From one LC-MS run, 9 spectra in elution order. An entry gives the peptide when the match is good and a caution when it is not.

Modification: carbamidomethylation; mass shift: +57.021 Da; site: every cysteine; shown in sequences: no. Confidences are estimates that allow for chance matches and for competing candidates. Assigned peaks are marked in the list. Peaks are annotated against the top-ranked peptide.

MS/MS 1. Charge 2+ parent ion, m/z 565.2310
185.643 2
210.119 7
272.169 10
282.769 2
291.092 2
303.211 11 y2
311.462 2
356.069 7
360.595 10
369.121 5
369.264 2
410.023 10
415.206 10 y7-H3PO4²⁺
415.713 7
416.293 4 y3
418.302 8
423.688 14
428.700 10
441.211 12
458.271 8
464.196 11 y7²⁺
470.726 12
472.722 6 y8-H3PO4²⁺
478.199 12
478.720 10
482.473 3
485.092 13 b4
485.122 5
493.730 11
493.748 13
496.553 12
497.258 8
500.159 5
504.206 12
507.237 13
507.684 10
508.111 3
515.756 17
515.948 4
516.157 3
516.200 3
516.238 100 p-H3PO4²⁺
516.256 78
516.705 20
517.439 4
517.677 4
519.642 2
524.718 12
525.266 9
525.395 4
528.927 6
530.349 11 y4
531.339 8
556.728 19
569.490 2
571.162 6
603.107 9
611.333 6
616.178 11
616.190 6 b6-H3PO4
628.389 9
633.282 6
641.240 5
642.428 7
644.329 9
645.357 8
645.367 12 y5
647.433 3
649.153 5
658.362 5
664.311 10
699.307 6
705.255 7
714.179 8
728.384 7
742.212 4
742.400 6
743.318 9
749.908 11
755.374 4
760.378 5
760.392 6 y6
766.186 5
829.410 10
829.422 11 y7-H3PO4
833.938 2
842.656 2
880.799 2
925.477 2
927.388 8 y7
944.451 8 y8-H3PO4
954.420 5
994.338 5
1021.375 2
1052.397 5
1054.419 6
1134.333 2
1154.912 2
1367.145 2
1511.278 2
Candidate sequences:
- SDS(ph)DDNIKR: firm

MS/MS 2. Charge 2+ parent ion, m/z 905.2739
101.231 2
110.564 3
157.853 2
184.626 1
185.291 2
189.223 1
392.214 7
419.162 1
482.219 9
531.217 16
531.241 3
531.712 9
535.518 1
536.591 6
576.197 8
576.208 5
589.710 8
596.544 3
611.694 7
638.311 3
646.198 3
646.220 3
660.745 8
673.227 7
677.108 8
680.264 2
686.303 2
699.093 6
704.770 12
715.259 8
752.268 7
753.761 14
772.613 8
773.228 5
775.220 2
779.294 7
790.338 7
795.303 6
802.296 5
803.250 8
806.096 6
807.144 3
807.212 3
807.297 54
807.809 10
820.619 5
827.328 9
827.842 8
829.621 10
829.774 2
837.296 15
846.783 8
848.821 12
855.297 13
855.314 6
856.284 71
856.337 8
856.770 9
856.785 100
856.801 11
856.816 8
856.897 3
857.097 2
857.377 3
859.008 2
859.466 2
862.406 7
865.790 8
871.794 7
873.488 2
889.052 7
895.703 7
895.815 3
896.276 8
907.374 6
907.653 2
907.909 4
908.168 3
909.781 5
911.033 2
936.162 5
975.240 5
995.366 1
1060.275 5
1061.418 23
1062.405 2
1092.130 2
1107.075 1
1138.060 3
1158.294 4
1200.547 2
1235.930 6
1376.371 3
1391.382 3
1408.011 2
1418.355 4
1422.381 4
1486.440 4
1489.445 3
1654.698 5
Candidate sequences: no peptide assigned

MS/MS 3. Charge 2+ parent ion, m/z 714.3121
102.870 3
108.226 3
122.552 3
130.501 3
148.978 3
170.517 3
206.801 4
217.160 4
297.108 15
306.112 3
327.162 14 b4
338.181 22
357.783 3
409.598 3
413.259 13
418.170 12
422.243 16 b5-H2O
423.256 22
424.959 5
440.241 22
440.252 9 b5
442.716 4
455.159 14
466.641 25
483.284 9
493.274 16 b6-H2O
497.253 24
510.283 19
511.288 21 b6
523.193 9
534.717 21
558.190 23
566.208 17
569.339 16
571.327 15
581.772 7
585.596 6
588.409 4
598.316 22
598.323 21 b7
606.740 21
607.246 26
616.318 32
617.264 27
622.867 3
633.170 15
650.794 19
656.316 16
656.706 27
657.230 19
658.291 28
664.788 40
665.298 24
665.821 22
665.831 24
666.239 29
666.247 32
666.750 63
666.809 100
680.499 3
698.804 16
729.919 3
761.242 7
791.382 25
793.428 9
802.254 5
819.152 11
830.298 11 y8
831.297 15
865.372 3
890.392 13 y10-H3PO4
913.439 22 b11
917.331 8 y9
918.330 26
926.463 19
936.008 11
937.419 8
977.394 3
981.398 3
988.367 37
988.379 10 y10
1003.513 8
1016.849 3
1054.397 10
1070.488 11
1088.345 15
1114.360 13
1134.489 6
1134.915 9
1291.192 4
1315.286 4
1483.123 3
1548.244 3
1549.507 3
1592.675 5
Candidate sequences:
- PAASIASGGSNSS(ph)NK: speculative
- PAASIASGGSNS(ph)SNK: speculative

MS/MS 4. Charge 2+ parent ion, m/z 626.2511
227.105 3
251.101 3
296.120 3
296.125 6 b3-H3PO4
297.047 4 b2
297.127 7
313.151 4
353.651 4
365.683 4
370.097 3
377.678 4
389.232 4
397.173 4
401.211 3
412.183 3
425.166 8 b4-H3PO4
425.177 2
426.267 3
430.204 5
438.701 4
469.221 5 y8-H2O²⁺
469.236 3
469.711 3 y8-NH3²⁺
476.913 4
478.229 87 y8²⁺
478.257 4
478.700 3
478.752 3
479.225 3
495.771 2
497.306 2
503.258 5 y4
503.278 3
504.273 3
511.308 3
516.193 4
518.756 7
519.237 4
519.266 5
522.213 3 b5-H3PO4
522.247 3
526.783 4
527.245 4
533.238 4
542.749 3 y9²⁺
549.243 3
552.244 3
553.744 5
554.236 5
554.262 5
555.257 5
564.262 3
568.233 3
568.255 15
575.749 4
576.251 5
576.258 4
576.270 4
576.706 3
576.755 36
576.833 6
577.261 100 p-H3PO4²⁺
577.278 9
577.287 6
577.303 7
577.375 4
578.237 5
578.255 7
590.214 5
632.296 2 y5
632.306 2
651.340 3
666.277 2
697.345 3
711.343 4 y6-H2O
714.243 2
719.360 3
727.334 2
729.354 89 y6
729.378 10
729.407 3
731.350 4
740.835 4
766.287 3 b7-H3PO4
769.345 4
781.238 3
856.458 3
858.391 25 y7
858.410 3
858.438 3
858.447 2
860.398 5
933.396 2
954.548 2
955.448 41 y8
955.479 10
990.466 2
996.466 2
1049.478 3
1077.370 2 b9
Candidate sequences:
- S(ph)EPEPEDNVR: firm

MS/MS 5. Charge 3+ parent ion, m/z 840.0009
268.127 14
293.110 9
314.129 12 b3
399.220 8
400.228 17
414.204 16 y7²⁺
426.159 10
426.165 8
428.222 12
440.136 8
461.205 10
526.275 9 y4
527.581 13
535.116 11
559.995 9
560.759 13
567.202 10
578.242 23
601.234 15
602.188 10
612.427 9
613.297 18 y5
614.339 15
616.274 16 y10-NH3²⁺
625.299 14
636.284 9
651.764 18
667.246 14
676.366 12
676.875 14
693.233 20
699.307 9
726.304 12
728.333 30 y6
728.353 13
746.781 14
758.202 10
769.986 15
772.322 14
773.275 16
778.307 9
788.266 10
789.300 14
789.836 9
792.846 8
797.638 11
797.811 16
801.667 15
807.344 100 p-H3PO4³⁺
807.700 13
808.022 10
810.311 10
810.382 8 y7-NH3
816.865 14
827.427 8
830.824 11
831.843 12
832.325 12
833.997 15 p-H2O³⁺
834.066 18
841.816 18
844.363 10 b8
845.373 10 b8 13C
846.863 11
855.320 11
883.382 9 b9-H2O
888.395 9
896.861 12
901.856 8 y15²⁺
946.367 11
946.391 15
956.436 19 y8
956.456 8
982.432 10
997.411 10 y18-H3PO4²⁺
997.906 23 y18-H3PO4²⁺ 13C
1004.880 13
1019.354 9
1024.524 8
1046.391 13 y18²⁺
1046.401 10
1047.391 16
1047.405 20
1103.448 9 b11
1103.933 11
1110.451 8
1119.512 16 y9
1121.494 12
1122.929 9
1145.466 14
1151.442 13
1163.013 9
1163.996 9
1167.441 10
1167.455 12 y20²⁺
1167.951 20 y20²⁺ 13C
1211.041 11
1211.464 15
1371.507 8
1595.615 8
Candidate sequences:
- PSEISDSQGSDS(ph)EYEVDSNHQK: fair
- PSEISDSQGS(ph)DSEYEVDSNHQK: speculative

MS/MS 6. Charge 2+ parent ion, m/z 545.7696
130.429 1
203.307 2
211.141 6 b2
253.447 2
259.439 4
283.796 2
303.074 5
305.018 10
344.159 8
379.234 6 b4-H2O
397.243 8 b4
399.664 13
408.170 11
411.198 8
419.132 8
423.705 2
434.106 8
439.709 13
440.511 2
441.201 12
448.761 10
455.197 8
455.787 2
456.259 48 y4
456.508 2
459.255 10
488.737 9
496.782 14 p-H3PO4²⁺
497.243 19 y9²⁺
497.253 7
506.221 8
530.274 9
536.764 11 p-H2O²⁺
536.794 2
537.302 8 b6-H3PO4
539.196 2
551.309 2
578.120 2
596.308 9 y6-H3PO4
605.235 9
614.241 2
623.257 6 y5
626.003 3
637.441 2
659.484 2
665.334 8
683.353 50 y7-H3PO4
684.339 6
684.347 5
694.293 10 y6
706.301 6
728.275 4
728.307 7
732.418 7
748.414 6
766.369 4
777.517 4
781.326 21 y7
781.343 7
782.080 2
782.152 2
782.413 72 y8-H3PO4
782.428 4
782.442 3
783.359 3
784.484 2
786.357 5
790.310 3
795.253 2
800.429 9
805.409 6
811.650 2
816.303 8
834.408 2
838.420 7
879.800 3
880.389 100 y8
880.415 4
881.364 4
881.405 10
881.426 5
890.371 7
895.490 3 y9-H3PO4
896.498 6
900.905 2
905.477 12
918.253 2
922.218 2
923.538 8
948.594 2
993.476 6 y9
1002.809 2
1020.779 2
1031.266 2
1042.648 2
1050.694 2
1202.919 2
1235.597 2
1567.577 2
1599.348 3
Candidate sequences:
- PIVSAS(ph)PPSR: firm

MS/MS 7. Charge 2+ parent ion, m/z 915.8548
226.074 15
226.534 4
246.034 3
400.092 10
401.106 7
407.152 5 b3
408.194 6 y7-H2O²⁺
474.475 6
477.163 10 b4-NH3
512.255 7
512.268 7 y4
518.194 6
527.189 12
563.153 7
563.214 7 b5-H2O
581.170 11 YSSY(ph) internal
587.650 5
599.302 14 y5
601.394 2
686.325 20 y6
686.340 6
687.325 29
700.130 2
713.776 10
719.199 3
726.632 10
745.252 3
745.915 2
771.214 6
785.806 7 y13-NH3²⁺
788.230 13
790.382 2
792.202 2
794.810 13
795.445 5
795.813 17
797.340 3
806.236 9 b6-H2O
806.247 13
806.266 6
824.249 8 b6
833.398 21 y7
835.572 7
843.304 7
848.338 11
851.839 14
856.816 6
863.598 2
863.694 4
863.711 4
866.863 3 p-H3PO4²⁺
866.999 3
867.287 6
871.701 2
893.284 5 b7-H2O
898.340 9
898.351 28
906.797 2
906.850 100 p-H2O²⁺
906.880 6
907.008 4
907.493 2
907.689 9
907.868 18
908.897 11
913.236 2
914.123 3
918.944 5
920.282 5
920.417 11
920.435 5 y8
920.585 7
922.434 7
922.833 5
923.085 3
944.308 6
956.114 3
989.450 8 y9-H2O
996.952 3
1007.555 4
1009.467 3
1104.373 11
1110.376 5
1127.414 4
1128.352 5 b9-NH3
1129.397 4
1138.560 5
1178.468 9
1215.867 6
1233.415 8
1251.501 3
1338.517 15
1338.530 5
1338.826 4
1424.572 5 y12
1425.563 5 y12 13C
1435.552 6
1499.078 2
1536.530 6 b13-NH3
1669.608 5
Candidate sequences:
- ENYSSY(ph)SSFSSPHMK: good

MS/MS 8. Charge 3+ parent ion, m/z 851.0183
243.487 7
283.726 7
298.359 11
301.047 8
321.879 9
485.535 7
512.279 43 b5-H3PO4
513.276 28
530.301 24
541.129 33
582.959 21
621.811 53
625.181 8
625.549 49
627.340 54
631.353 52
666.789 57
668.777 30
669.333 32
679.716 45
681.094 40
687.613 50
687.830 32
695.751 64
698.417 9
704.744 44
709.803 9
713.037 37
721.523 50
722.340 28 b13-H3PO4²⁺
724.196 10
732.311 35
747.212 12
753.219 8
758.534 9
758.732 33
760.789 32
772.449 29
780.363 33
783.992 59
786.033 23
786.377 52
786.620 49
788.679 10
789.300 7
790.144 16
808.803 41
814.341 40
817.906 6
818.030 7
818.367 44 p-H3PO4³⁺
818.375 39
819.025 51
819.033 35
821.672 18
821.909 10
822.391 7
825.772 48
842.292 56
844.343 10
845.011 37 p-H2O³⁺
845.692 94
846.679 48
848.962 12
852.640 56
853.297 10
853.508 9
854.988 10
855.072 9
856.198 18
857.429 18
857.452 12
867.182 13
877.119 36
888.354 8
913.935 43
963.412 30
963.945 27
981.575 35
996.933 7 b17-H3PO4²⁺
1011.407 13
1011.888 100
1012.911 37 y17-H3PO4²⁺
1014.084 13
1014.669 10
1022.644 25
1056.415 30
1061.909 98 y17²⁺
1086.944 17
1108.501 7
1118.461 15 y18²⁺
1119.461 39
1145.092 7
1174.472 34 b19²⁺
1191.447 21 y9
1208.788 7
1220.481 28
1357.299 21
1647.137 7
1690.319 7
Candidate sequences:
- DSLIT(ph)PHVSRSST(ph)PRES(ph)PCGK: speculative
- DSLIT(ph)PHVS(ph)RSSTPRES(ph)PCGK: speculative
- DSLIT(ph)PHVSRS(ph)STPRES(ph)PCGK: speculative
- DSLITPHVSRSS(ph)T(ph)PRES(ph)PCGK: speculative

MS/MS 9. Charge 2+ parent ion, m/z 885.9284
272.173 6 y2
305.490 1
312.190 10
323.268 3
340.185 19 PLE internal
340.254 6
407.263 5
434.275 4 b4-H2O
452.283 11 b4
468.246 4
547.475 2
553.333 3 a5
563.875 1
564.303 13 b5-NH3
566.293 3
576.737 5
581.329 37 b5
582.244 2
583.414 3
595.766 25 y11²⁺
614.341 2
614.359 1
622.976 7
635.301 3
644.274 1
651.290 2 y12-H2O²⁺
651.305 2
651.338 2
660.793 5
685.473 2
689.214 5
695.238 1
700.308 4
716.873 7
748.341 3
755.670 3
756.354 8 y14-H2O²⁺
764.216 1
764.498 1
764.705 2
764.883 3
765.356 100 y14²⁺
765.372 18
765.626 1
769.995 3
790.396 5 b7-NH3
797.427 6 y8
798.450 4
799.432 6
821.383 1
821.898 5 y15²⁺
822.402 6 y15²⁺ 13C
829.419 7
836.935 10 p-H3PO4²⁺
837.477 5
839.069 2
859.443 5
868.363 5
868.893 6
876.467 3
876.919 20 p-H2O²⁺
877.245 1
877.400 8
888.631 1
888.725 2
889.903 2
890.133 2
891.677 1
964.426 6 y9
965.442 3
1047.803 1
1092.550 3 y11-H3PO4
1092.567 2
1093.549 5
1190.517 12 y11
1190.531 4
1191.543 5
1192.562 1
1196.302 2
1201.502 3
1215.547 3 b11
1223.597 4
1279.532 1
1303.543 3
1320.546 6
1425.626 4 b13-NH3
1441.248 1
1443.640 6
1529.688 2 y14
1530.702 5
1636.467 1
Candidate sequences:
- QLPLEPES(ph)PSGQVGPR: good
- QLPLEPESPS(ph)GQVGPR: speculative

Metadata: Taxon: Homo sapiens. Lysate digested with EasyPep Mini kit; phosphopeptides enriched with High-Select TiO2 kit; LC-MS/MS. Conditions of this sample: strain: HEK293T; material: cell lysate; extract: TiO2 phosphopeptide enrichment. Proteolysis was carried out with trypsin.